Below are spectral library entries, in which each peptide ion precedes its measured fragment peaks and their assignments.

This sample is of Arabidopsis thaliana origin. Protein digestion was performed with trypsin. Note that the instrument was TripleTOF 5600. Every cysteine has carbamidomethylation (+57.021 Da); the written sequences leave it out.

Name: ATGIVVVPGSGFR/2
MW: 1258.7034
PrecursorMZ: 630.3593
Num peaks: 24
143.118 20
155.081 20 b2-H2O
169.134 20
175.120 20 y1
212.103 20 b3-H2O
230.115 30 b3
270.170 30
315.207 30
446.149 20
446.215 37
541.346 30
599.309 20
603.286 20 y6-NH3
612.299 20
620.311 61 y6
688.329 10
688.374 10
719.370 40 y7
719.419 20
818.462 70 y8
917.515 100 y9
1131.449 10
1181.663 10
1542.779 11
Conf.: 99%